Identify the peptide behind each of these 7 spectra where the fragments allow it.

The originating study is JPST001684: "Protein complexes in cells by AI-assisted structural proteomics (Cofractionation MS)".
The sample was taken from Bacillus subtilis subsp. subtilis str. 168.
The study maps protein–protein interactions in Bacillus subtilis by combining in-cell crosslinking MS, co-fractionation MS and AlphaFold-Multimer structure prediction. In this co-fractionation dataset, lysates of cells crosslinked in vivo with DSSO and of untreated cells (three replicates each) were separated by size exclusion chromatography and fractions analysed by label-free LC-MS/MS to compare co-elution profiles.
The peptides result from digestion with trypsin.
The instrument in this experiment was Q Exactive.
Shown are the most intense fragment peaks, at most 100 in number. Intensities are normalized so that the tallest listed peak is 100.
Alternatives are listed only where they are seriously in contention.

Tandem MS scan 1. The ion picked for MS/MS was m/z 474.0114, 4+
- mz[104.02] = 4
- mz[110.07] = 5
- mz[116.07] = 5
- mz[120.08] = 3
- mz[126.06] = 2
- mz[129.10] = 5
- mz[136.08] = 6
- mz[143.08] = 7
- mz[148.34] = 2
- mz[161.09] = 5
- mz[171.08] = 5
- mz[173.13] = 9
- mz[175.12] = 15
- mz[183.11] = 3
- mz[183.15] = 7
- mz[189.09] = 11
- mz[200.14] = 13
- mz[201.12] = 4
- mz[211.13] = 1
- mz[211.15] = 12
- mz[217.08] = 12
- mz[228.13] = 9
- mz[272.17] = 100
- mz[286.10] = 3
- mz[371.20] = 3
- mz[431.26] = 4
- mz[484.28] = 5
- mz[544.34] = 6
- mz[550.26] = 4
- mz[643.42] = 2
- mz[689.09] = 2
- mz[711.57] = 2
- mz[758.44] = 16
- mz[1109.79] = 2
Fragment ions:
imm H	110.07
imm Y	136.08
a2	173.13
y1	175.12
b2-H2O	183.11
int. SE-CO	189.09
b2	201.12
int. SE	217.08
y2	272.17
y4	550.26
Assignment: LSEAPSHGKPIILYDPR
Estimated confidence: 90%

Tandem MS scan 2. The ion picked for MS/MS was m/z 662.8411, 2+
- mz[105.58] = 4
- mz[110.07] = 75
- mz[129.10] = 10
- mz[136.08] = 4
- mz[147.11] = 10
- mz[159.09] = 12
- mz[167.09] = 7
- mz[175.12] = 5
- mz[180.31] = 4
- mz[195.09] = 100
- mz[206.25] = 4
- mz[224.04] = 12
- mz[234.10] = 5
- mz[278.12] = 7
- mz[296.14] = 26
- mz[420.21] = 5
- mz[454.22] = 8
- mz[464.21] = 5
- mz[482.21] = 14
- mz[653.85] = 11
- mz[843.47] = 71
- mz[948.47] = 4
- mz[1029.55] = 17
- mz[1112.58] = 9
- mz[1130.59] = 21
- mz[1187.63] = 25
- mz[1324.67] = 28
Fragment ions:
imm H	110.07
imm W	159.09
a2	167.09
y1	175.12
b2	195.09
b3-H2O	278.12
b3	296.14
a4	454.22
b4-H2O	464.21
b4	482.21
p-H2O²⁺	653.85
y9	843.47
y10	1029.55
y11-H2O	1112.58
y11	1130.59
y12	1187.63
Assignment: HGTWPTASAALGR
Estimated confidence: 90%

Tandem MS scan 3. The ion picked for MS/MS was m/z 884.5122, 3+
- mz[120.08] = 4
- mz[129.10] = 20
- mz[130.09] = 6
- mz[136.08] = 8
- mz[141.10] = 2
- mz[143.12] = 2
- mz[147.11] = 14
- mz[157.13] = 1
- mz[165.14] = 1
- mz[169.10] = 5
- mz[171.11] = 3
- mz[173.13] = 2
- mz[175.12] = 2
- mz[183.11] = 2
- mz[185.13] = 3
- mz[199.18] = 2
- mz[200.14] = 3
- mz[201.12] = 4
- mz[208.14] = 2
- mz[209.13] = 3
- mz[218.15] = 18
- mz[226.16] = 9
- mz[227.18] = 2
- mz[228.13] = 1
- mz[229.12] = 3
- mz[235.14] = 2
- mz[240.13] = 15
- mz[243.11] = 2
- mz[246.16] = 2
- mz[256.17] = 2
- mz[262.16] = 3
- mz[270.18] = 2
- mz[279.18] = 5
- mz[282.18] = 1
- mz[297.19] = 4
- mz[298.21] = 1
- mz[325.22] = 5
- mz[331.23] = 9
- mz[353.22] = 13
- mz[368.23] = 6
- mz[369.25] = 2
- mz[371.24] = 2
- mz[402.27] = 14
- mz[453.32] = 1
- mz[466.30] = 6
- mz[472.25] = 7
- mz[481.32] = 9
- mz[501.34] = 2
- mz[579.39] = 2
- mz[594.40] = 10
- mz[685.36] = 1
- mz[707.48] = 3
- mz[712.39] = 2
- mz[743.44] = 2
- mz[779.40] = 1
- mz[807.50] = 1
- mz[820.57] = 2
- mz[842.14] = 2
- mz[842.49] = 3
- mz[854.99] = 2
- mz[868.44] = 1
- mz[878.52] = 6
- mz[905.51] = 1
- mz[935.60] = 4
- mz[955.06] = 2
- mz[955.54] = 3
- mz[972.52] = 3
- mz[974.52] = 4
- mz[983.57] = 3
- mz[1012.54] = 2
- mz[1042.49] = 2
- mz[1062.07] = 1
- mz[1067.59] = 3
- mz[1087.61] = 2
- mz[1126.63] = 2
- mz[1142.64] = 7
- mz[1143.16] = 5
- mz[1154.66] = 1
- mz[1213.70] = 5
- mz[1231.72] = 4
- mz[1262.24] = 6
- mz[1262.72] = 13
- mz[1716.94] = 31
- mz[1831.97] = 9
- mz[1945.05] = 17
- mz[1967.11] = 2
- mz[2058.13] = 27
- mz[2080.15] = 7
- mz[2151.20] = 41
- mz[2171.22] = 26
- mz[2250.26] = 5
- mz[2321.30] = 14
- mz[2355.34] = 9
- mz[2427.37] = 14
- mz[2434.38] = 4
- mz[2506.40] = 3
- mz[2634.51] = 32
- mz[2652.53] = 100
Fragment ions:
imm F	120.08
y1-H2O	129.10
y1-NH3	130.09
int. PA-CO	141.10
int. GL-CO	143.12
y1	147.11
int. AL-CO	157.13
int. PA	169.10
int. GL	171.11
int. AL	185.13
int. LI-CO	199.18
y2-H2O	200.14
y2-NH3	201.12
b2-H2O	208.14
b2-NH3	209.13
y2	218.15
b2	226.16
int. LI	227.18
int. LD	229.12
int. PAA	240.13
int. GNA	243.11
int. AAL	256.17
b3-H2O	279.18
b3	297.19
int. ALI	298.21
y3	331.23
int. PAAL	353.22
b4	368.23
int. AALI	369.25
y4	402.27
a5	453.32
int. PAALI	466.30
b5	481.32
y5	501.34
int. PAALII	579.39
b6	594.40
b7	707.48
y8	743.44
b8	820.57
b16²⁺	854.99
p-H2O³⁺	878.52
b17²⁺	905.51
b9	935.60
b18²⁺	955.06
b19²⁺	983.57
b21-NH3²⁺	1067.59
y22²⁺	1142.64
y24²⁺	1213.70
y17	1716.94
y18	1831.97
y19	1945.05
y20	2058.13
b20	2080.15
b21	2151.20
y21	2171.22
b22	2250.26
b23	2321.30
y23	2355.34
b24	2434.38
y25-NH3	2506.40
Assignment: KPAALIILDGFGLRNETVGNAVALAK
Estimated confidence: 99%

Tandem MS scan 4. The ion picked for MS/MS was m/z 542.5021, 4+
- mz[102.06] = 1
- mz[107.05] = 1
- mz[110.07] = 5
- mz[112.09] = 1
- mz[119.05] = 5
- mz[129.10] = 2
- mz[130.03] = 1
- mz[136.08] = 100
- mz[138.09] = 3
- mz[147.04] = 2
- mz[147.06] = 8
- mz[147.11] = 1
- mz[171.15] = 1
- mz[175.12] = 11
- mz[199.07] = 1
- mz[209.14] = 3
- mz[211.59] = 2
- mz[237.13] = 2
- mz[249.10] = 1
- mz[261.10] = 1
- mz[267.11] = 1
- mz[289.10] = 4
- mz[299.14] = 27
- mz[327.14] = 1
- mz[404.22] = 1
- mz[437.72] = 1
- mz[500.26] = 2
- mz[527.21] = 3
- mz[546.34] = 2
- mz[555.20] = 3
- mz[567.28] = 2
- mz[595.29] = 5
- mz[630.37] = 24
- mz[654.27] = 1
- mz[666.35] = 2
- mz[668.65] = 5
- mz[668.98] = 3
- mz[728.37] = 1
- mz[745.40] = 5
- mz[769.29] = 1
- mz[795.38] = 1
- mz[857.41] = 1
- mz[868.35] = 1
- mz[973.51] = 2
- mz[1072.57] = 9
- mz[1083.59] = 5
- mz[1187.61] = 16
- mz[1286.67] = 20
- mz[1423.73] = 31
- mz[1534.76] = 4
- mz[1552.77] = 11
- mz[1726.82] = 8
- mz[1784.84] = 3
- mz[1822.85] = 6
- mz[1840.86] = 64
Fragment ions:
imm E	102.06
imm H	110.07
imm R-NH3	112.09
imm Y	136.08
y1	175.12
int. HV-CO	209.14
int. HV	237.13
int. EH-H2O	249.10
int. EH	267.11
int. GGC[+71.0371]	289.10
a2	299.14
b2	327.14
y7²⁺	437.72
y4-NH3	500.26
y15³⁺	595.29
y5	630.37
y17³⁺	668.65
y6-NH3	728.37
y6	745.40
y7-NH3	857.41
y8	973.51
y9	1072.57
y10	1187.61
y11	1286.67
y12	1423.73
y13-H2O	1534.76
y13	1552.77
y14	1726.82
y16-H2O	1822.85
y16	1840.86
Assignment: YYGGC[+71.0371]EHVDVVEDIARDR
Estimated confidence: 90%

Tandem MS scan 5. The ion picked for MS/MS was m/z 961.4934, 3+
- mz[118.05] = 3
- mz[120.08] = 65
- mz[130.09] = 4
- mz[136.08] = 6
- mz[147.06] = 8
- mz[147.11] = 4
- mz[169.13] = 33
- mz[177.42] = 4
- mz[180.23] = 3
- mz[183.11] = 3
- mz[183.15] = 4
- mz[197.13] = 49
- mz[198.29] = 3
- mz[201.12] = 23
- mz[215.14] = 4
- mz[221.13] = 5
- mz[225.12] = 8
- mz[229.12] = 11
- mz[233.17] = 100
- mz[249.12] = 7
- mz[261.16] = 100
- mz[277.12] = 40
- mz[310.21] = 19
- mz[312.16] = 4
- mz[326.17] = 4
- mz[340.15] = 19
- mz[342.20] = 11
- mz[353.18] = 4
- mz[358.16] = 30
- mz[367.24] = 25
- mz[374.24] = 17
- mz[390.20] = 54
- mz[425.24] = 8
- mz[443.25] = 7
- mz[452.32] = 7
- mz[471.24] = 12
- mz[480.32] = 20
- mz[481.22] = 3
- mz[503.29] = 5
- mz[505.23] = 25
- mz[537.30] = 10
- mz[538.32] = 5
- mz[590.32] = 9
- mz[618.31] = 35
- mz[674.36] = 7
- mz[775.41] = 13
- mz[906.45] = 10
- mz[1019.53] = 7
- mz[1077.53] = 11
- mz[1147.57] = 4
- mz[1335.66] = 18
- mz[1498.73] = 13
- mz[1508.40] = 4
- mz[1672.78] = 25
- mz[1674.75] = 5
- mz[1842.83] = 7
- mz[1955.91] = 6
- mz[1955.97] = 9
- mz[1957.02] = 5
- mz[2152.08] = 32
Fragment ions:
imm F	120.08
y1-NH3	130.09
imm Y	136.08
y1	147.11
int. PV-CO	169.13
int. PV	197.13
int. LD-CO	201.12
int. LD	229.12
a2	233.17
int. FE-CO	249.12
b2	261.16
int. FE	277.12
int. IPV	310.21
int. DIP	326.17
int. ELD-H2O	340.15
int. LDI	342.20
int. ELD	358.16
int. PVLG	367.24
y4	374.24
b3	390.20
int. DIPV	425.24
int. ELDI	471.24
int. PVLGI	480.32
b4	503.29
int. FELD	505.23
y5	537.30
a5	590.32
b5	618.31
y6	674.36
y7	775.41
y8	906.45
y9	1019.53
y12	1335.66
y13	1498.73
y14	1672.78
y17	1955.97
y19	2152.08
Assignment: IFELDIPVLGIC[+71.0371]YGMQLMTHYLGGK
Estimated confidence: 90%

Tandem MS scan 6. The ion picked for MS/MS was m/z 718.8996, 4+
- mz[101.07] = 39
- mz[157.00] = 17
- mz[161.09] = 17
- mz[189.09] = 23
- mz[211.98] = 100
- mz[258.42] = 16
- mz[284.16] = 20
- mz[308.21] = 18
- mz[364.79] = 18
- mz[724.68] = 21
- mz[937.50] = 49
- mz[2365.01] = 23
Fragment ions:
imm Q	101.07
a2	161.09
b2	189.09
b3-H2O	284.16
y8	937.50
Assignment: STLSGIRPEIAQTAVQLGIDFSNITIK
Estimated confidence: 60%
Other contenders: none of these [40%]

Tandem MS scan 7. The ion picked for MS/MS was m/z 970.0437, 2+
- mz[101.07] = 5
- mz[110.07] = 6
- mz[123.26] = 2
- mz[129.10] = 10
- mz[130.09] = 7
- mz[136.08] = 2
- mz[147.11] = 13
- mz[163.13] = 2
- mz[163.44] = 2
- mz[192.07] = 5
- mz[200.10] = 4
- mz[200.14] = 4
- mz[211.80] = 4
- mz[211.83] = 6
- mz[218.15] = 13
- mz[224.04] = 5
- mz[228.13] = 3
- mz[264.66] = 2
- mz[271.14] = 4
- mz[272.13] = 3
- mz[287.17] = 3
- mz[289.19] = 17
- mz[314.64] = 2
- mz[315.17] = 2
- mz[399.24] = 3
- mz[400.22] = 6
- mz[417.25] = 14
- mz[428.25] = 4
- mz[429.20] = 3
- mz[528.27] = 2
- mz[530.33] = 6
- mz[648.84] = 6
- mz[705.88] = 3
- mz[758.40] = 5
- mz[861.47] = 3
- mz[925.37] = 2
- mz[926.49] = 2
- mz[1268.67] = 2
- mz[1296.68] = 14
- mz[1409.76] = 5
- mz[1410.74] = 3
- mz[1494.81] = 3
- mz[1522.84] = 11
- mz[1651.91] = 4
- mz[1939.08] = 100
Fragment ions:
imm Q	101.07
y1-H2O	129.10
y1-NH3	130.09
y1	147.11
int. QA	200.10
y2-H2O	200.14
y2	218.15
int. QAA	271.14
int. AAE	272.13
a4	287.17
y3	289.19
b4	315.17
y4-H2O	399.24
y4-NH3	400.22
y4	417.25
b5	428.25
y5	530.33
b13²⁺	648.84
b7	758.40
b17²⁺	861.47
b9	926.49
b13	1296.68
b14	1409.76
y14-NH3	1494.81
b15	1522.84
p	1939.08
Assignment: GSGLIC[+71.0371]RPAVAAELIQAAK
Estimated confidence: 90%